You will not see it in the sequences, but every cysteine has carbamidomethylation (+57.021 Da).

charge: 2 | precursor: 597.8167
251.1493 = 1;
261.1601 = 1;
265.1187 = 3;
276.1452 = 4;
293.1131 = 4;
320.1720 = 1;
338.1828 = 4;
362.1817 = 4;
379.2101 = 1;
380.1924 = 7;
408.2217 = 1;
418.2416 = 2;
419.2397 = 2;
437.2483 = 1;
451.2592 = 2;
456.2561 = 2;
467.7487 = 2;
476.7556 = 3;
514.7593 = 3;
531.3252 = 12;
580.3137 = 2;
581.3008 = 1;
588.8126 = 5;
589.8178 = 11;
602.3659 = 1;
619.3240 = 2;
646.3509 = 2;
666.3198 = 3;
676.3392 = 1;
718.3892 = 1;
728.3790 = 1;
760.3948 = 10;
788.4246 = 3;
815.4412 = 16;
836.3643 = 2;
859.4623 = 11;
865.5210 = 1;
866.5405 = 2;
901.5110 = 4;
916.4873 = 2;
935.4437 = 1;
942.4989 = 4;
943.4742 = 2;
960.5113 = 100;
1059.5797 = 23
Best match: EIHPVYPPSR
Match confidence: 0.99
Mods: none
Molecular formula: C55H83N15O15
Bond coverage: 5 of 9
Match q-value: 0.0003
Termini: one end was not made by the enzyme
Residues the ladder does not order: E1-I2, P7-R10
Peak annotations:
251.1493 = 1 unknown;
261.1601 = 1 unknown;
265.1187 = 3 unknown;
276.1452 = 4 unknown;
293.1131 = 4 unknown;
320.1720 = 1 unknown;
338.1828 = 4 unknown;
362.1817 = 4 b3-H2O;
379.2101 = 1 unknown;
380.1924 = 7 b3;
408.2217 = 1 y7^2;
418.2416 = 2 unknown;
419.2397 = 2 unknown;
437.2483 = 1 unknown;
451.2592 = 2 unknown;
456.2561 = 2 y4;
467.7487 = 2 y8-H2O^2;
476.7556 = 3 y8^2;
514.7593 = 3 unknown;
531.3252 = 12 unknown;
580.3137 = 2 unknown;
581.3008 = 1 unknown;
588.8126 = 5 precursor-H2O^2;
589.8178 = 11 unknown;
602.3659 = 1 unknown;
619.3240 = 2 y5;
646.3509 = 2 unknown;
666.3198 = 3 unknown;
676.3392 = 1 unknown;
718.3892 = 1 y6;
728.3790 = 1 unknown;
760.3948 = 10 unknown;
788.4246 = 3 unknown;
815.4412 = 16 y7;
836.3643 = 2 unknown;
859.4623 = 11 unknown;
865.5210 = 1 unknown;
866.5405 = 2 unknown;
901.5110 = 4 unknown;
916.4873 = 2 unknown;
935.4437 = 1 unknown;
942.4989 = 4 unknown;
943.4742 = 2 unknown;
960.5113 = 100 unknown;
1059.5797 = 23 unknown

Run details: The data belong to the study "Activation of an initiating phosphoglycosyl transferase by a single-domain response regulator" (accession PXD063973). Sample organism: Myxococcus xanthus DK 1622. The study asks how the phosphorylated single-domain response regulator EpsW activates exopolysaccharide biosynthesis in Myxococcus xanthus. It compares whole-cell proteomes of an epsW deletion mutant and wild type, and uses MiniTurbo proximity labelling (mTurbo-EpsW versus an sfGFP-mTurbo control) in wild type, difE and difD difG mutant backgrounds to find EpsW interaction partners. Conditions of this sample: strain: DK1622 background; material: cells. Enzyme: trypsin. Fragmentation was carried out by HCD, with Orbitrap Exploris 480 as the instrument.